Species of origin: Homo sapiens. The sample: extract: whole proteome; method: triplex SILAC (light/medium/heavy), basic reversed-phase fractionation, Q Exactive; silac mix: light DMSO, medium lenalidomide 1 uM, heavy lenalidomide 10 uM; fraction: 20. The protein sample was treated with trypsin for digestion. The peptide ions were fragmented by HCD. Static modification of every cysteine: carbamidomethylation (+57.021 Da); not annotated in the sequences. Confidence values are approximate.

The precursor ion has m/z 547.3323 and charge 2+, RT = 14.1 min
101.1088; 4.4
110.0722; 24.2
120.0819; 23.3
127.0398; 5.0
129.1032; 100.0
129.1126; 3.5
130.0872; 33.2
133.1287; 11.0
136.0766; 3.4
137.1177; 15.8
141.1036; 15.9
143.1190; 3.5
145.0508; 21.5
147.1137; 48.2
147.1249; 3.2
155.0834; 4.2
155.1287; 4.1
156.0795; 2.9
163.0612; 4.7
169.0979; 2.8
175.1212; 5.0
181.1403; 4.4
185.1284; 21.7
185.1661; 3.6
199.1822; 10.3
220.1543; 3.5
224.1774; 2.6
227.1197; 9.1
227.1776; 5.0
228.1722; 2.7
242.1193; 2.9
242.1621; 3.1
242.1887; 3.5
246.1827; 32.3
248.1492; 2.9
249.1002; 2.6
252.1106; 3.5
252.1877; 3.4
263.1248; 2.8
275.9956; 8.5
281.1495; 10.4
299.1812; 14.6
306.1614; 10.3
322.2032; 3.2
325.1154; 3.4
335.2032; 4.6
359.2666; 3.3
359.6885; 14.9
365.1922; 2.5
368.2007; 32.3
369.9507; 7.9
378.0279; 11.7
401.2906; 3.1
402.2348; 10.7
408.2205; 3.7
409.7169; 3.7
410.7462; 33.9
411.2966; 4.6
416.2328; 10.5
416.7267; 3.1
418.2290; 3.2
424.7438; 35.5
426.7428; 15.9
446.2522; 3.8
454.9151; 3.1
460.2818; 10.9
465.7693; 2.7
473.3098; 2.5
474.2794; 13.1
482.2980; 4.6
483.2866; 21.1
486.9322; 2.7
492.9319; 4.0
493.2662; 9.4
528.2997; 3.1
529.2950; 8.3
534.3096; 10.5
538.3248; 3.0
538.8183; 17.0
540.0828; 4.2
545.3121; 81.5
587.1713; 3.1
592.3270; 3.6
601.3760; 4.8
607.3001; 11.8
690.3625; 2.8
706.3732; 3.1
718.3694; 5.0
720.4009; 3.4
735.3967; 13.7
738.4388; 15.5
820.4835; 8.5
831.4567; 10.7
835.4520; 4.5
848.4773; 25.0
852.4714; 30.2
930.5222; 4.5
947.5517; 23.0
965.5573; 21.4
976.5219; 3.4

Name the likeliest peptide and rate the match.
KLNHQNIVK (confidence 99%)

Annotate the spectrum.
101.1088 a1, 110.0722 immonium H, 129.1032 y1-H2O, 130.0872 y1-NH3, 147.1137 y1, 224.1774 b2-H2O, 228.1722 y2-H2O, 242.1887 b2, 246.1827 y2, 252.1106 int NH, 359.2666 y3, 359.6885 b6-NH3 2+, 368.2007 b6 2+, 416.2328 b7-NH3 2+, 418.2290 y7-NH3 2+, 424.7438 b7 2+, 426.7428 y7 2+, 465.7693 b8-NH3 2+, 473.3098 y4, 474.2794 b8 2+, 483.2866 y8 2+, 538.3248 precursor-H2O 2+, 538.8183 precursor-NH3 2+, 601.3760 y5, 718.3694 b6-NH3, 735.3967 b6, 738.4388 y6, 820.4835 a7, 831.4567 b7-NH3, 835.4520 y7-NH3, 848.4773 b7, 852.4714 y7, 930.5222 b8-NH3, 947.5517 b8, 965.5573 y8

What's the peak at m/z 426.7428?
m/z: 426.7428 | Ion: y7 2+ | Description: the last 7 residues (NHQNIVK), charge 2+

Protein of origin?
Inhibitor of nuclear factor kappa-B kinase subunit epsilon (IKBKE, Q14164), residues 61 to 69.